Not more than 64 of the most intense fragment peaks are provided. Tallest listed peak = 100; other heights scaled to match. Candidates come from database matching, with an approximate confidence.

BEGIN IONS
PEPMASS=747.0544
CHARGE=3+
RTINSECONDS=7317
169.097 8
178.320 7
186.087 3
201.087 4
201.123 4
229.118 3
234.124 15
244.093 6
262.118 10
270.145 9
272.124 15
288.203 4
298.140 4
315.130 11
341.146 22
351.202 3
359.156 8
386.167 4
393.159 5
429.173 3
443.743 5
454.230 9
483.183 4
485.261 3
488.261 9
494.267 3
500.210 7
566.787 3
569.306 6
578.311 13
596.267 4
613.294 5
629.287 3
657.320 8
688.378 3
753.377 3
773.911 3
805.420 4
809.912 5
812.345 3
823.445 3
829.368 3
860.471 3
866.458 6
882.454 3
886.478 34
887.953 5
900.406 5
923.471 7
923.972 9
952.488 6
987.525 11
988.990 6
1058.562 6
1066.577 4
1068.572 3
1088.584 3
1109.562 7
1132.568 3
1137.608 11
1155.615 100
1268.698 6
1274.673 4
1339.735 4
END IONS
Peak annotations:
y3+ +FGK: 351.202
y4+ +H: 488.261
y6+ +SI: 688.378
y8+ +PT: 886.478
y8++: 443.743
y9+ +T: 987.525
y9++: 494.267
y10+ +A: 1058.562
y11+ +P: 1155.615
y11++: 578.311
y12+ +I: 1268.698
y13+ +A: 1339.735
b2+ +[+43.0058]-VE: 272.124
b3+ +S: 359.156
b6+ +LNA: 657.320
b8+ +NE: 900.406
y9-H2O++: 485.261
y11-H2O+: 1137.608
y11-H2O++: 569.306
b3-H2O+: 341.146
b4-H2O+: 454.230
PA internal: 169.097
NA internal: 186.087
EA internal: 201.087
SL internal: 201.123
NE internal: 244.093
PAT internal: 270.145
ANE internal: 315.130
ANEA internal: 386.167
NANE internal: 429.173
Peptide candidates: {"[+43.0058]-VESLNANEAIPATPTSIHFGK": "85%", "another sequence or form": "15%"}
Calculated mass: 2238.1281 Da; Order not shown by the fragments: V1-E2, L4-A6, N7-E8, P14-T15, S16-I17, F19-K21

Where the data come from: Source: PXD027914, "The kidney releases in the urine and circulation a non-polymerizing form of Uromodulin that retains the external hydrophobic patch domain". Proteolysis was carried out with trypsin. Fragmentation mode: HCD.